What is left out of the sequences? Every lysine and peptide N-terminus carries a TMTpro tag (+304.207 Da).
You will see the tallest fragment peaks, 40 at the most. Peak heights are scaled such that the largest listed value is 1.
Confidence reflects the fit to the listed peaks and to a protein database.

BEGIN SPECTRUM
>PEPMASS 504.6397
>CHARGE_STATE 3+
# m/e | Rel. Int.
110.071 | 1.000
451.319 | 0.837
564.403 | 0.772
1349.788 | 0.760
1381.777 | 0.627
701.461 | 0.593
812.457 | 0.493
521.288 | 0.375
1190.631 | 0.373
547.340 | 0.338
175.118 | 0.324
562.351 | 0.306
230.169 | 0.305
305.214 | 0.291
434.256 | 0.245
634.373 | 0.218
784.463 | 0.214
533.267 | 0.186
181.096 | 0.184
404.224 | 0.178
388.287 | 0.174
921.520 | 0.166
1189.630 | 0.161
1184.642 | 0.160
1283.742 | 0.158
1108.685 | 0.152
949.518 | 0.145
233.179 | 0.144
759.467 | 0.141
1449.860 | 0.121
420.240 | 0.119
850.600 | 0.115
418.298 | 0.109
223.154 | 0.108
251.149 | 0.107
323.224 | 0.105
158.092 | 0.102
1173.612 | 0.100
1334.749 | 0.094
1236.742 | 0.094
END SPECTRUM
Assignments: {"y1 +R": 175.118, "y3 +QT": 404.224, "y4 +E": 533.267, "b1 +L": 418.298, "b2 +K": 850.600, "b4 +EE": 1108.685, "b5 +Q": 1236.742, "y1-NH3": 158.092, "cleaved tag": 305.214}
Best match: LKEEQTR
Match confidence: probable
Theoretical neutral mass: 1510.8964 Da | Error: +0.6 ppm | Backbone bonds with an ion: 6 of 6 | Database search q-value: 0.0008 | Measured neutral mass: 1510.897 Da | Residues the ladder does not order: none

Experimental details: Organism: Mus musculus. Protease used: trypsin. Instrument of acquisition: Orbitrap Fusion Lumos.